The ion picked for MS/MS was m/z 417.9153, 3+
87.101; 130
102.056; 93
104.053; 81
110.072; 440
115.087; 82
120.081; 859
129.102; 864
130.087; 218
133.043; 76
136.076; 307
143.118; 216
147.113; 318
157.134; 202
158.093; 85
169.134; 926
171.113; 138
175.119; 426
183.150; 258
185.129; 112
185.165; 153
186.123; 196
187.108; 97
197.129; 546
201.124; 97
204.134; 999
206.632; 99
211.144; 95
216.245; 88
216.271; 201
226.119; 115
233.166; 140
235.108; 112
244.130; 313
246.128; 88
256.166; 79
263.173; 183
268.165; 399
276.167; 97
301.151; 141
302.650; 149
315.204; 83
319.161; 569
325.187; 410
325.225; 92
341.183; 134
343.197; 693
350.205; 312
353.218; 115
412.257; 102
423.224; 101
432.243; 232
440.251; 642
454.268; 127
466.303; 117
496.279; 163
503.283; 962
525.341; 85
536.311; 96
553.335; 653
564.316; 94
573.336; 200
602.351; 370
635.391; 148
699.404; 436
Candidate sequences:
  DKVPIPVALDGK, confident
Modifications: none | Molecular formula: C57H98N14O17 | Calculated mass: 1250.7234 Da | Error: +0.5 ppm | Explained intensity: 71% | Bond coverage: 10 of 11 | Measured neutral mass: 1250.724 Da | Order taken from the database: D1-K2
Peak annotations:
- y2, 204.134
- y5, 503.283
- int. VP-28, 169.134
- y1-18, 129.102
- b3, 343.197
- b5, 553.335
- b4, 440.251
- y3, 319.161
- int. VP, 197.129
- y7, 699.404
- b3-18, 325.187
- b5-18^2, 268.165
- y6, 602.351
- y1, 147.113
- b2, 244.130
- y7^2, 350.205
- int. PI-28, 183.150
- y4, 432.243
- y1-17, 130.087
- int. VA-28, 143.118
- int. AL-28, 157.134
- y2-18, 186.123
- int. PVALD, 496.279
- y3-18, 301.151
- int. VA, 171.113
- b2-18, 226.119
- int. AL, 185.129
- a4, 412.257
- b4-17, 423.224
- y2-17, 187.108
- b5-17, 536.311
- int. PI, 211.144
- int. KVP, 325.225
- a5, 525.341
- a3, 315.204

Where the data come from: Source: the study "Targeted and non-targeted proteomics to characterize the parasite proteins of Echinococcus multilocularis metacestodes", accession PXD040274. Sample species: Echinococcus multilocularis. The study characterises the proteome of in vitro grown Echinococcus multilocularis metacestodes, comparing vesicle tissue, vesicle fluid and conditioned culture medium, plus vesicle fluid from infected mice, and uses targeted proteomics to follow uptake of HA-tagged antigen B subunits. Experimental condition: material: metacestode vesicle tissue; method: nanoLC C18, Q Exactive, data-dependent label-free. Digest: trypsin. MS/MS fragmentation: HCD.